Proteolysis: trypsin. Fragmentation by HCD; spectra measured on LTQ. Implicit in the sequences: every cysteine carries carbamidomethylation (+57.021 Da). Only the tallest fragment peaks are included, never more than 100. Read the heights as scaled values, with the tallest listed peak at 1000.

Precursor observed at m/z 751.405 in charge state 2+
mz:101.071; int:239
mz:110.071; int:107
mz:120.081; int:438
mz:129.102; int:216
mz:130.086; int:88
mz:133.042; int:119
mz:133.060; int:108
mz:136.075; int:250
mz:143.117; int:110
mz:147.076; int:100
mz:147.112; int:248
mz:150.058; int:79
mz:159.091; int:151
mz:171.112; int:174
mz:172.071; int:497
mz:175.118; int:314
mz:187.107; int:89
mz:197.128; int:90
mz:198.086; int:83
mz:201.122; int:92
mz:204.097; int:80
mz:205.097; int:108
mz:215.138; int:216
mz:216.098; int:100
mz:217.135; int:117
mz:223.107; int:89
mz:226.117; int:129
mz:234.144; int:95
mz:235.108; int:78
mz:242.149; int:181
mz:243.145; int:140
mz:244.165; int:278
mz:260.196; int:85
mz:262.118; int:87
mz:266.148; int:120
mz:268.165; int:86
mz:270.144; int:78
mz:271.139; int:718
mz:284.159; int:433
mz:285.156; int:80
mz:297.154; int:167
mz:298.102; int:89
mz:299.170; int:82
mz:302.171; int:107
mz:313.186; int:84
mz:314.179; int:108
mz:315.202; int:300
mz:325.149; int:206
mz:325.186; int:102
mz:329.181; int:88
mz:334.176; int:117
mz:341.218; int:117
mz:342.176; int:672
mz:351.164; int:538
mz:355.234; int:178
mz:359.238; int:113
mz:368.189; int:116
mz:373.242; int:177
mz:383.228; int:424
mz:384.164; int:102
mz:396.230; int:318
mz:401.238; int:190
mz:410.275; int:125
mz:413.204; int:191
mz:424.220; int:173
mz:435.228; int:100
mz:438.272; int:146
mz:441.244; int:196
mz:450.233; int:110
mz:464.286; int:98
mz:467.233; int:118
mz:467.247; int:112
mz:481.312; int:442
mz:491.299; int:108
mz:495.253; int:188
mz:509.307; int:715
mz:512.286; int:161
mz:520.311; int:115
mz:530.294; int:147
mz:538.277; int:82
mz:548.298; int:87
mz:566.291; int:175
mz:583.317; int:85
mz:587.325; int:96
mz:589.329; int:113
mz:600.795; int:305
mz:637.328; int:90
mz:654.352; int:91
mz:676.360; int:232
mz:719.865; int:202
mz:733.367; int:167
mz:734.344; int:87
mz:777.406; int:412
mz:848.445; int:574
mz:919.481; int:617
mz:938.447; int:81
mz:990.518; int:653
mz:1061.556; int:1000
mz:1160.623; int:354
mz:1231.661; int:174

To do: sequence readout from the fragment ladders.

Precursor neutral mass is 1500.795 Da (m/z 751.405, charge state 2+).

Stepping through the y ions from the C-terminus, beginning from water plus a proton (19.018):
y1 175.118: +156.100 = R
y3 359.238: +184.120 = possibly A + L/I
y5 589.329: +230.091 = possibly E + T, or M + V
y6 676.360: +87.031 = S
y7 777.406: +101.046 = T
y8 848.445: +71.039 = A
y9 919.481: +71.036 = A
y10 990.518: +71.037 = A
y11 1061.556: +71.038 = A
y12 1160.623: +99.067 = V
y13 1231.661: +71.038 = A
Between the last y ion and the whole peptide (MH+): 270.14 = possibly N + R

From a start of one proton (1.007), the b ions read from the N-terminal end:
b2 172.071: +171.064 = possibly G + N
b3 271.139: +99.068 = V
b4 342.176: +71.037 = A
b5 441.244: +99.068 = V
b6 512.286: +71.042 = A
b7 583.317: +71.031 = A
b8 654.352: +71.035 = A

From these steps alone: {171.064}VAVAAAATS{230.091}{184.120}R.

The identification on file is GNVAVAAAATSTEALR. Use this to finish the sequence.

- GN: calculated 171.064, observed 171.064
- TE: calculated 230.090, observed 230.091
- AL: calculated 184.121, observed 184.120
Peptide mass: 1500.790 Da (calculated).

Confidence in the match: 0.98
Ion assignments:
* 172.071 = b2
* 175.118 = y1
* 242.149 = internal AVA
* 243.145 = a3
* 271.139 = b3
* 285.156 = internal NVA
* 313.186 = internal AVAA
* 314.179 = a4
* 325.149 = b4-NH3
* 341.218 = internal VAVA
* 342.176 = b4
* 359.238 = y3
* 424.220 = b5-NH3
* 441.244 = b5
* 495.253 = b6-NH3
* 512.286 = b6
* 566.291 = b7-NH3
* 583.317 = b7
* 589.329 = y5
* 637.328 = b8-NH3
* 654.352 = b8
* 676.360 = y6
* 777.406 = y7
* 848.445 = y8
* 919.481 = y9
* 990.518 = y10
* 1061.556 = y11
* 1160.623 = y12
* 1231.661 = y13